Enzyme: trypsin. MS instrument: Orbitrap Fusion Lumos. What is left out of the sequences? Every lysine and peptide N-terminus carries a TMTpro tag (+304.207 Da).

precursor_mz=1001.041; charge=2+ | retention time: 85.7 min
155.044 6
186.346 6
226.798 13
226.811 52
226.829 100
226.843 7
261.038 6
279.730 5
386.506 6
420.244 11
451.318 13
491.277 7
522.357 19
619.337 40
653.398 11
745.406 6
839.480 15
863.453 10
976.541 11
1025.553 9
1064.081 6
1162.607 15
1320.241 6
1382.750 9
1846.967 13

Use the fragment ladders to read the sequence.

Charge 2+ and m/z 1001.041 put the neutral mass of the precursor at 2000.067 Da.

y series (read from the C-terminus; start 19.018, water plus a proton):
y1 451.318: +432.300 = K(+304.21)
y2 522.357: +71.039 = A
y3 653.398: +131.041 = M
y4 839.480: +186.082 = W
y ion 1025.553: +186.073 = possibly W, or A + D, or E + G
y ion 1382.750: +357.197 = an unassigned stretch
Gap from the last y ion to MH+: 618.32 = an unassigned stretch

Here is the b series, read from the N-terminus and starting from a proton (1.007):
b1 420.244: +419.237 = D with the terminal +304.21
b2 491.277: +71.033 = A
b3 619.337: +128.060 = Q
b5 863.453: +244.116 = possibly F + P, or L/I + M
b6 976.541: +113.088 = L/I
b ion 1162.607: +186.066 = possibly W, or A + D, or E + G

Reading, N- to C-terminus: DAQ[244.116 Da]L[186.066 Da]WMAK (unresolved stretches are given as masses). L stands for leucine or isoleucine, which have the same mass.

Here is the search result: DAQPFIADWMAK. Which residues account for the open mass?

244.116 Da is PF, whose residues add up to 244.121.
186.066 Da is AD, whose residues add up to 186.064.
The peptide's calculated mass is 2000.069 Da.

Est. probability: 0.99
Explained peaks: 420.244 [b1]; 451.318 [y1]; 491.277 [b2]; 522.357 [y2]; 619.337 [b3]; 653.398 [y3]; 839.480 [y4]; 863.453 [b5]; 976.541 [b6]; 1025.553 [y6]; 1162.607 [b8]; 1382.750 [y9]